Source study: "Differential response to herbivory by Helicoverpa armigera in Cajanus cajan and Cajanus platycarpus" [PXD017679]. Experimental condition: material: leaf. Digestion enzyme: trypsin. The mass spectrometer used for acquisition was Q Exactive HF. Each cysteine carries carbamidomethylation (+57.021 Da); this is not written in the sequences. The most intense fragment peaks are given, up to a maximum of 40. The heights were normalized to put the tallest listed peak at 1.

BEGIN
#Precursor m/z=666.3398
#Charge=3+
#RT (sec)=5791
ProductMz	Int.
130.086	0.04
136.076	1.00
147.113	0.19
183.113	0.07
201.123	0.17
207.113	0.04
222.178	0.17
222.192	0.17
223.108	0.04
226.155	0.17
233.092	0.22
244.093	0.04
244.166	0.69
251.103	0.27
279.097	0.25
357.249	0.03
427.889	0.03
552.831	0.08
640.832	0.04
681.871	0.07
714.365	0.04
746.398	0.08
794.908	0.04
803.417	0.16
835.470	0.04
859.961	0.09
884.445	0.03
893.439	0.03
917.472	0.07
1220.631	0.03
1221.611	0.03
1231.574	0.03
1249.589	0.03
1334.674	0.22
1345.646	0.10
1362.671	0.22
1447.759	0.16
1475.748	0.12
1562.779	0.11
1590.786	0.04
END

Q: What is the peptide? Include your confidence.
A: YDINEEELRPFFSLPK - 0.99

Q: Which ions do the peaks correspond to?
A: 147.113 [y1], 244.166 [y2], 357.249 [y3], 835.470 [y7], 552.831 [y9++], 681.871 [y11++], 746.398 [y12++], 803.417 [y13++], 859.961 [y14++], 917.472 [y15++], 279.097 [b2], 130.086 [y1-NH3], 226.155 [y2-H2O], 794.908 [y13-NH3++], 251.103 [a2], 183.113 [SL-H2O internal], 201.123 [SL internal], 244.093 [NE internal], 136.076 [immonium Y]

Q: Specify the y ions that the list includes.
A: y1, y2, y3, y7, y9, y11, y12, y13, y14 and y15.

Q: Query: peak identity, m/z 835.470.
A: m/z: 835.470 | Ion: y7 | Description: the last 7 residues (PFFSLPK), charge 1+

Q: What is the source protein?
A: oligopeptidase A (KK1_012667, A0A151THA9), residues 432 to 447.